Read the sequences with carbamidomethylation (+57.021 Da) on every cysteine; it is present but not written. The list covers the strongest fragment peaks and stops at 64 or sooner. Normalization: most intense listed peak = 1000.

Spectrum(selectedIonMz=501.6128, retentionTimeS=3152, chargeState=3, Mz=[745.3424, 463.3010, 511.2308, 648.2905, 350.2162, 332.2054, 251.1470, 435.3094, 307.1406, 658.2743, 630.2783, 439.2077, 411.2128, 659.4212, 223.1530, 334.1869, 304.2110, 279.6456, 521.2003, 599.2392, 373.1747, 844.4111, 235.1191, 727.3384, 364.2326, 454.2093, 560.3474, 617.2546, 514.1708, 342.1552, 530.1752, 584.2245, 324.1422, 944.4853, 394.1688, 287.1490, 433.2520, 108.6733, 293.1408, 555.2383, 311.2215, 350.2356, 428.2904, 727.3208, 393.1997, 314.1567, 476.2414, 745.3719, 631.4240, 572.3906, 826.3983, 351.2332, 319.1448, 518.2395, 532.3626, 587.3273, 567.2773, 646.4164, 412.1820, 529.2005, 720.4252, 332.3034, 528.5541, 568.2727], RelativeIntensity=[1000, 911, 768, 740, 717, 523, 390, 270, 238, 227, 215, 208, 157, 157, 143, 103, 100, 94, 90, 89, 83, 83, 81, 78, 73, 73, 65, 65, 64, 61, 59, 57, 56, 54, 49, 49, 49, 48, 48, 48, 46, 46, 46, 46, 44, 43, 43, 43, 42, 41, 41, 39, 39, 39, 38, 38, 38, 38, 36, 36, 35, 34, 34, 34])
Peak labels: 307.1406 = y2, 454.2093 = y3, 511.2308 = y4, 648.2905 = y5, 745.3424 = y6, 373.1747 = y6++, 844.4111 = y7, 251.1470 = b2, 350.2162 = b3, 463.3010 = b4, 560.3474 = b5, 659.4212 = b6, 332.2054 = b3-H2O, 223.1530 = a2, 435.3094 = a4, 631.4240 = a6, 235.1191 = internal PH, 334.1869 = internal VPH, 342.1552 = internal HGF, 433.2520 = internal VVPH, 439.2077 = internal PHGF, 587.3273 = internal PVVPHG, 599.2392 = internal PHGFC
Ranking:
#1 HLVLPVVPHGFCK (99%)
Modifications: only the fixed ones | Molecular formula: C71H111N19O15S | Theoretical neutral mass: 1501.8228 Da | Precursor mass error: -4.1 ppm | Bond coverage: 10 of 12 | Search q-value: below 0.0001

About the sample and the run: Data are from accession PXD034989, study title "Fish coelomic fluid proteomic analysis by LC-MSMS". Protein digestion was performed with trypsin. Analysis was carried out on timsTOF Pro.